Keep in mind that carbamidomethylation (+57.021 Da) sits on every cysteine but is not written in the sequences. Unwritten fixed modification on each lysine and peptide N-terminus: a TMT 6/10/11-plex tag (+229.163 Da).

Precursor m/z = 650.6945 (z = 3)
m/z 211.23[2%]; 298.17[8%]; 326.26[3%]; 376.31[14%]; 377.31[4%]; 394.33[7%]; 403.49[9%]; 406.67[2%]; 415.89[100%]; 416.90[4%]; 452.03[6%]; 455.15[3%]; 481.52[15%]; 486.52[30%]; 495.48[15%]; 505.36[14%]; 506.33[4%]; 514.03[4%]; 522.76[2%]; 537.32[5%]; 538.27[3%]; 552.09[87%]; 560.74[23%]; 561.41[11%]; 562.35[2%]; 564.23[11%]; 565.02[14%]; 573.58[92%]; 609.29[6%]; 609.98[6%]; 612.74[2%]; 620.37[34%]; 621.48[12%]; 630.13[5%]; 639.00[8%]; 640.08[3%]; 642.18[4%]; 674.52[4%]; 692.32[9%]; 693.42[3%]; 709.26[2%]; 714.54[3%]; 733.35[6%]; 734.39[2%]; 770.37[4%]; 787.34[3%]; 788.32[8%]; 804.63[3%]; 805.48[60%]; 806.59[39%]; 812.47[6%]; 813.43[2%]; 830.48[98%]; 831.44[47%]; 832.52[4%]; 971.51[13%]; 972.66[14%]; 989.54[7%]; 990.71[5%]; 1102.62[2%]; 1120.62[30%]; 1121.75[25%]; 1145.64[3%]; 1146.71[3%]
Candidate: DVFTLPSMPIDEK
Probability correct: 99%
Molecular formula: C83[13C]8H146N16[15N]2O26S; Intensity explained: 83%; Bonds covered: 7 of 12; Neutral mass: 1949.062 Da
Marked peaks: 376.31 is y1 | 377.31 is y1 M+1 | 403.49 is b5++ | 415.89 is y5++ | 481.52 is y6++ | 486.52 is b7-H2O++ | 495.48 is b7++ | 505.36 is y2 | 506.33 is y2 M+1 | 552.09 is b8-H2O++ | 560.74 is b8++ | 564.23 is y8-H2O++ | 573.58 is y8++ | 620.37 is y3 | 621.48 is y3 M+1 | 692.32 is b4 | 693.42 is b4 M+1 | 805.48 is b5 | 806.59 is b5 M+1 | 812.47 is y5-H2O | 830.48 is y5 | 831.44 is y5 M+1 | 971.51 is b7-H2O | 989.54 is b7 | 990.71 is b7 M+1 | 1102.62 is b8-H2O | 1120.62 is b8 | 1121.75 is b8 M+1 | 1145.64 is y8 | 1146.71 is y8 M+1

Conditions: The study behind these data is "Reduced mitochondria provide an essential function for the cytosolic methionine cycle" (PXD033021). Sample source (organism): Paratrimastix pyriformis. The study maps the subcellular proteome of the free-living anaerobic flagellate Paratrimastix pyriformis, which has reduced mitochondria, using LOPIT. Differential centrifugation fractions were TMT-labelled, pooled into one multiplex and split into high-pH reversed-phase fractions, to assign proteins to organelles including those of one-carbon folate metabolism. The sample: material: cells; tmt channels: differential centrifugation subcellular fractions (LOPIT). Digest: trypsin. Measured on Orbitrap Fusion (CID). Low-resolution MS/MS; allow 0.5 m/z on fragment masses.